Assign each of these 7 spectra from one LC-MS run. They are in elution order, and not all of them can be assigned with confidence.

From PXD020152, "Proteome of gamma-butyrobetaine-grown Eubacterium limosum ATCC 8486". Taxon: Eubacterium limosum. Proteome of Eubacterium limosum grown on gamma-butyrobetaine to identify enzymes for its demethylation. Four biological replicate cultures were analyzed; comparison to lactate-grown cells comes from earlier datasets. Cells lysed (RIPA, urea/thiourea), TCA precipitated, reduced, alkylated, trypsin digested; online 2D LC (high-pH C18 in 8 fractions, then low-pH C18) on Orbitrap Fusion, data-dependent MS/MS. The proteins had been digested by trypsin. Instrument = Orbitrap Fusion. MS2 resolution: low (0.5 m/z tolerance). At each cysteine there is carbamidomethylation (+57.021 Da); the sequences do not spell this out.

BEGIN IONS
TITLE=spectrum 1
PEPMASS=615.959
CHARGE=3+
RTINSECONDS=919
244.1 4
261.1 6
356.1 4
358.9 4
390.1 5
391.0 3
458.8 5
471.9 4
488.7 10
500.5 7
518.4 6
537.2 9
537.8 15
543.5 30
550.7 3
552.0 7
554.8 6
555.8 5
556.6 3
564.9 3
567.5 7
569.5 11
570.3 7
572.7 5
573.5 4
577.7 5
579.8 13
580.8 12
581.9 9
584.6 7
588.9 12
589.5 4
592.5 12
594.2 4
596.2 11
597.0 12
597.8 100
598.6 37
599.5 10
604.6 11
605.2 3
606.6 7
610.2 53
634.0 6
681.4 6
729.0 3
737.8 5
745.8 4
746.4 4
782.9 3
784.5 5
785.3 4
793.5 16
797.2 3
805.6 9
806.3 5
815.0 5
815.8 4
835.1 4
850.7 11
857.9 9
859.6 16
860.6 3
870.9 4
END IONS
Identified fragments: no ion series assigned
Assignment: no confident match

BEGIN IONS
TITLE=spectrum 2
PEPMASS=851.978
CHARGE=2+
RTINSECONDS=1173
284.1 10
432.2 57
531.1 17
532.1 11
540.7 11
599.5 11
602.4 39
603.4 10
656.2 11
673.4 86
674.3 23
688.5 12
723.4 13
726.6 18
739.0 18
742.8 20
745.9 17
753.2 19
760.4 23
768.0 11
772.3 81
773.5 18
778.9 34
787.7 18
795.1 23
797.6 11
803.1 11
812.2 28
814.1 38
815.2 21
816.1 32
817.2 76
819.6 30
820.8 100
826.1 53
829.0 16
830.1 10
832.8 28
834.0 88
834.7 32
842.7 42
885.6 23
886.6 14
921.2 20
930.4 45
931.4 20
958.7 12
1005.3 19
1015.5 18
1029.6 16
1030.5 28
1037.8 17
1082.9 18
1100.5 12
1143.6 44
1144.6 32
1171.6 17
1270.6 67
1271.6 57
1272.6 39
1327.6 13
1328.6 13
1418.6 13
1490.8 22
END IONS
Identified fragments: no ion series assigned
Assignment: not identified

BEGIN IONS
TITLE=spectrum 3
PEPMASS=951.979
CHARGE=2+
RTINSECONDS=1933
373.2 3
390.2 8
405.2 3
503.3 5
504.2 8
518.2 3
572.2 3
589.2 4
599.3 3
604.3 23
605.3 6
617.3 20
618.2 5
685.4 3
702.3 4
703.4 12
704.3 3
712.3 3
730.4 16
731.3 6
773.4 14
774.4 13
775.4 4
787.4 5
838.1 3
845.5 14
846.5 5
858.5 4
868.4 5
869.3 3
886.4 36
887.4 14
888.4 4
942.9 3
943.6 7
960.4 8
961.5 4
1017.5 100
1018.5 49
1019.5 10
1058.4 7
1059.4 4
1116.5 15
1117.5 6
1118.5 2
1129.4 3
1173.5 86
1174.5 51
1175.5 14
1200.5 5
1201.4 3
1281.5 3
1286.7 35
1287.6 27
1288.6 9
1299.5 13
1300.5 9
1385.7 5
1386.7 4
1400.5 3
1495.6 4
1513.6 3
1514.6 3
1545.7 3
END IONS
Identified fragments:
- y4, 390.2
- y5, 503.3
- y6, 604.3
- y7, 703.4
- y8, 774.4
- y9, 845.5
- y10, 960.4
- y11, 1017.5
- y12, 1116.5
- y13, 1173.5
- y14, 1286.7
- y15, 1385.7
- y16, 1545.7
- y16++, 773.4
- y17++, 838.1
- y4-NH3, 373.2
- y7-H2O, 685.4
- b5-NH3, 599.3
- b6-NH3, 712.3
- b8-NH3, 868.4
- y6 isotope, 605.3
- y7 isotope, 704.3
- y8 isotope, 775.4
- y9 isotope, 846.5
- b8-NH3 isotope, 869.3
- y10 isotope, 961.5
- y11 isotope, 1018.5
- y12 isotope, 1117.5
- y13 isotope, 1174.5
- y14 isotope, 1287.6
- y15 isotope, 1386.7
Assignment: INECVIGVGDAAVTLGGEK as its M+1 isotope, highly likely

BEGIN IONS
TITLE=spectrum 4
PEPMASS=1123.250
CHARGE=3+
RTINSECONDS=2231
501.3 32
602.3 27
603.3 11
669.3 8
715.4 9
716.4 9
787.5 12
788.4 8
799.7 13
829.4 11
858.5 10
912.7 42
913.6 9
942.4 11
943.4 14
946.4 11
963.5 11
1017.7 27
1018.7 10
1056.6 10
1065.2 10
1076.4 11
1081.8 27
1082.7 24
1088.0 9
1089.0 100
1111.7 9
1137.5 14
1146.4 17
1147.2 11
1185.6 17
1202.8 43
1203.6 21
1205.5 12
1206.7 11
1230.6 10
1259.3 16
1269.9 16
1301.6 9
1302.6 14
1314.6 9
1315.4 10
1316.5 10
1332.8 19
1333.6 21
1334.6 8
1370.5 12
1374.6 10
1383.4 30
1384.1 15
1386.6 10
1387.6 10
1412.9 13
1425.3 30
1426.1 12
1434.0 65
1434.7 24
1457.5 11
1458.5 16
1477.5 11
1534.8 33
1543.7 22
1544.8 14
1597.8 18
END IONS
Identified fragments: no ion series assigned
Assignment: no peptide assigned

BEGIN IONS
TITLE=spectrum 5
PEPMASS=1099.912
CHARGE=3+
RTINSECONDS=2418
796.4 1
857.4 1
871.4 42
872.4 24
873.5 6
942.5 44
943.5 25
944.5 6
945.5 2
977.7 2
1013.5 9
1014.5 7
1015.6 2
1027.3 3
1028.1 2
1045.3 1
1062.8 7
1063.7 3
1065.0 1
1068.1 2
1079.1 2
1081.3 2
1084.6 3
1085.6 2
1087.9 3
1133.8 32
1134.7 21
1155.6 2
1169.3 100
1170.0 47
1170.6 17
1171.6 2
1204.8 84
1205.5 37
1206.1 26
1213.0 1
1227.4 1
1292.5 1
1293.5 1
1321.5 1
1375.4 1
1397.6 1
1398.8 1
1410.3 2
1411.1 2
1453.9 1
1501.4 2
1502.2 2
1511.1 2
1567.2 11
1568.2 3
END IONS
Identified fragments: no ion series assigned
Assignment: unknown

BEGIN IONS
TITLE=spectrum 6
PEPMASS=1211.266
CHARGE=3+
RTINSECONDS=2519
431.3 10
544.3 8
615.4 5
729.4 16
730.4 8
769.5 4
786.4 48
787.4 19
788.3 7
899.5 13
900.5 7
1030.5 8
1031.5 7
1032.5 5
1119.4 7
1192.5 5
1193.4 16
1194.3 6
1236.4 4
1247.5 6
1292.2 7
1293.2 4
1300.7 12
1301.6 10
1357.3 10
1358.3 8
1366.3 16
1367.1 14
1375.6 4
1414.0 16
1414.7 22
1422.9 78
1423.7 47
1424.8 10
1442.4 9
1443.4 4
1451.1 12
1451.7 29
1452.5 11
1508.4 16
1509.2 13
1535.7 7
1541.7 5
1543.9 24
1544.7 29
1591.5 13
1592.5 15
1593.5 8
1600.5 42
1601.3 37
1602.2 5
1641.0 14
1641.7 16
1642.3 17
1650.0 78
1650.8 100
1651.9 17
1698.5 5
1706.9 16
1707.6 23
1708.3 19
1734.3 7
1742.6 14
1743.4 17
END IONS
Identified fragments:
- b15, 1535.7
- b24++, 1192.5
- b36++, 1743.4
- y8-NH3, 786.4
- b10-H2O, 1030.5
- b36-H2O++, 1734.3
- y19++ or b9-H2O, 899.5
- y33++ or b33++, 1600.5
- y8-NH3 isotope, 787.4
Assignment: NVFAKKTGAMM[+15.9949]AVGLVLSGACGFGGGM[+15.9949]LASNLGGNNK, about even; NVFAKKTGAM[+15.9949]MAVGLVLSGACGFGGGM[+15.9949]LASNLGGNNK, less likely

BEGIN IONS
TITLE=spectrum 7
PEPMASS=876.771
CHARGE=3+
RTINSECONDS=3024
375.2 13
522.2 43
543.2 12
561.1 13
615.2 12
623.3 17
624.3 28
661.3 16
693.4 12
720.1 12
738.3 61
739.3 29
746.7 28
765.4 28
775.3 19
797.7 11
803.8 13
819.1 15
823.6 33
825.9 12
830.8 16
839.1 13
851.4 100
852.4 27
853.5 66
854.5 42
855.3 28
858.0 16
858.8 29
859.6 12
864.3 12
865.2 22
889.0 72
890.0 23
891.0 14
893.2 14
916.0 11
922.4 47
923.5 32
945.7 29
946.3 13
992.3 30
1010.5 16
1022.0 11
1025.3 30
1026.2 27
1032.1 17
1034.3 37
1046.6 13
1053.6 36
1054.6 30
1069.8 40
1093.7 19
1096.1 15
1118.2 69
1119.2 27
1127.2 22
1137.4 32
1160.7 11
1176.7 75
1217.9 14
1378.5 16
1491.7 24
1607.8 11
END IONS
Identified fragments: no ion series assigned
Assignment: none found